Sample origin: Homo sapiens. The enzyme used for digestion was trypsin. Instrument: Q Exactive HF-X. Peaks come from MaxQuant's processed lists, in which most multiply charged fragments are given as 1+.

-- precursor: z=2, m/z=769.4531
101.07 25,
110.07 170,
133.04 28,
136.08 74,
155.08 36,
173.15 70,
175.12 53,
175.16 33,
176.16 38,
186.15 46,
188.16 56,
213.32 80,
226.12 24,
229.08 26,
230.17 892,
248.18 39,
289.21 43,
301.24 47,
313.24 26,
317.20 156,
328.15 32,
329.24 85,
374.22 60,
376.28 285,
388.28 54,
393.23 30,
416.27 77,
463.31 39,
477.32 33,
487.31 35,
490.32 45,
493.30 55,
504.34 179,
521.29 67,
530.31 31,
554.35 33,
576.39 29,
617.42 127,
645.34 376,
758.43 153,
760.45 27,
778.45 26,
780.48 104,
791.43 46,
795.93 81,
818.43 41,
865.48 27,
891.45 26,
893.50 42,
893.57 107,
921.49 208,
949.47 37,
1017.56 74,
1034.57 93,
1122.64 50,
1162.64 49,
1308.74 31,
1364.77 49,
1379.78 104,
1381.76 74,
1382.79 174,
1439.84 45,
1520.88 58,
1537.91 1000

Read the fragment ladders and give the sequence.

For precursor m/z 769.4531 and charge 2+: neutral mass 1536.892 Da.

With water plus a proton (19.018) as the starting point, the y ladder from the C-terminus reads:
y1 376.28: +357.26 = K(+229.16)
y2 504.34: +128.06 = Q
y3 617.42: +113.08 = L/I
y4 780.48: +163.06 = Y
y5 893.57: +113.09 = L/I
y7 1122.64: +229.07 = a gap (could be D + N, in either order)
Whole peptide (MH+) minus the last y ion: 415.26 = a gap (could be W, or S + V, after taking off the terminal +229.16, in either order)

Series: b; read from: N-terminus; start: a proton (1.007):
b1 317.20: +316.19 = S with the terminal +229.16
b2 416.27: +99.07 = V
b3 530.31: +114.04 = N
b4 645.34: +115.03 = D
b5 758.43: +113.09 = L/I
b6 921.49: +163.06 = Y
b7 1034.57: +113.08 = L/I
b8 1162.64: +128.07 = Q
Step from the last b ion to MH+ less water: 357.25 = K(+229.16)

This spectrum was matched to (+229.16)-SVNDLYIQK(+229.16), which has a computed mass of 1536.892 Da. These steps cannot tell L from I.

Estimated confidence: confident, 99%
Marked peaks: y1 +K(+229.16) at 376.28, y2 +Q at 504.34, y3 +I at 617.42, y4 +Y at 780.48, y5 +L at 893.57, y7 +ND at 1122.64, b1 +(+229.16)-S at 317.20, b2 +V at 416.27, b3 +N at 530.31, b4 +D at 645.34, b5 +L at 758.43, b6 +Y at 921.49, b7 +I at 1034.57, b8 +Q at 1162.64, y2-NH3 at 487.31, a1 at 289.21, a2 at 388.28, prec-H2O²⁺ at 760.45, prec at 1537.91, immonium Q at 101.07, immonium Y at 136.08, whole tag at 230.17